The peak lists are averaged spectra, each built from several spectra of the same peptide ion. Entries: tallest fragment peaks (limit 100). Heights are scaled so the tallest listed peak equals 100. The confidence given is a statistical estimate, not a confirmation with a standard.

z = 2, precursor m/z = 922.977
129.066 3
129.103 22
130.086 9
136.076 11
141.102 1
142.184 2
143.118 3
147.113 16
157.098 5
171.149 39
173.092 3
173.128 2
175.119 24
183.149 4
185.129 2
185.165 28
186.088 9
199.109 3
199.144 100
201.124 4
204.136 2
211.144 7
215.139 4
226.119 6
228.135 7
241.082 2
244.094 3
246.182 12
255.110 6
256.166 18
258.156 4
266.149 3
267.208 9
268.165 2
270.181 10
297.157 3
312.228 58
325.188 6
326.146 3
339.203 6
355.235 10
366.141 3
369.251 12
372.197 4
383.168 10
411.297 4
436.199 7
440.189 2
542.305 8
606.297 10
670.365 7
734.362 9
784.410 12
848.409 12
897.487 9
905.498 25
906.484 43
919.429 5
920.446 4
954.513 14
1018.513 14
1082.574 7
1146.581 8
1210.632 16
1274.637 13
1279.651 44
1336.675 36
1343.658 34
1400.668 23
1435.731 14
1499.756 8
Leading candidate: VVIVGCGAQGLNQGLNM[Oxidation]R, probability 99%
PTMs: oxidation on M17; Calculated monoisotopic mass: 1843.9397 Da; Matched intensity: 50%; Cleavages seen: 11 of 17; Organism: Escherichia coli; Order taken from the database: G5-C6, G7-A8, G10-L11, G14-L15, N16-M17
Annotated peaks: 171.149 is a2, 175.119 is y1, 199.144 is b2, 258.156 is y2-CH4SO, 270.181 is IVG internal, 312.228 is b3, 369.251 is VIVG internal, 372.197 is y3-CH4SO, 411.297 is b4, 436.199 is y3, 542.305 is y5-CH4SO, 606.297 is y5, 670.365 is y6-CH4SO, 734.362 is y6, 784.410 is y7-CH4SO, 848.409 is y7, 897.487 is y8-CH4SO, 954.513 is y9-CH4SO, 1018.513 is y9, 1082.574 is y10-CH4SO, 1146.581 is y10, 1210.632 is y12-CH4SO, 1274.637 is y12, 1279.651 is b14-NH3

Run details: Sample from Escherichia coli. For these spectra the fragmentation method was HCD.